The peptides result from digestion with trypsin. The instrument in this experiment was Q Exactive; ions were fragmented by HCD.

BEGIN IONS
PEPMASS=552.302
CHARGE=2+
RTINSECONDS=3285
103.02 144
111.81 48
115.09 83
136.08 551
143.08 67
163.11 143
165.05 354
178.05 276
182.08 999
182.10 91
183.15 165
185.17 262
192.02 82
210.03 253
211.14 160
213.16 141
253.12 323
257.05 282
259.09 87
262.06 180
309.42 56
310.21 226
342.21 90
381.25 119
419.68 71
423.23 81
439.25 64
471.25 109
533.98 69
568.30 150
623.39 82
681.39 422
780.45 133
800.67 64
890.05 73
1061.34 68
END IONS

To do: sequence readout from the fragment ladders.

With m/z 552.302 and charge 2+, the precursor has a neutral mass of 1102.589 Da.

y ladder, starting at 19.018 for water plus a proton, read from the C-terminus:
y1 182.08: +163.06 = Y
y2 253.12: +71.04 = A
y4 423.23: +170.11 = perhaps A + V, or G + L/I (order unknown)
Remaining mass between the last y ion and MH+: 680.37 = an unresolved gap

b series, N-terminal end first, starting from the mass of a proton (1.007):
b2 213.16: +212.15 = perhaps L/I + V (order unknown)
b3 342.21: +129.05 = E
b4 471.25: +129.04 = E
b5 568.30: +97.05 = P
b6 681.39: +113.09 = L/I
b7 780.45: +99.06 = V
MH+ - H2O - last b ion: 305.14 = an unresolved gap

Across the two ladders, b 780.45 to the complement of y 253.12: 71.03 = A

These steps get as far as <gap 212.15>EEPLVAAY, leaving the gaps open. L is written for L/I.

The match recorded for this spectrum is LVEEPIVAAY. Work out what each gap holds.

212.15 Da is LV, whose residues add up to 212.152.
Its calculated mass is 1102.591 Da, and the precursor gives 1102.589.

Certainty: high, 99%
What each peak is:
- 182.08: y(1)
- 136.08: imm. Y
- 681.39: b(6)
- 253.12: y(2)
- 185.17: a(2)
- 310.21: int(PIV)
- 183.15: int(PI-CO)
- 211.14: int(PI)
- 568.30: b(5)
- 213.16: b(2)
- 780.45: b(7)
- 381.25: int(PIVA)
- 471.25: b(4)
- 342.21: b(3)
- 259.09: int(EE)
- 115.09: int(AA-CO)
- 423.23: y(4)
- 143.08: int(AA)
- 439.25: int(EPIV)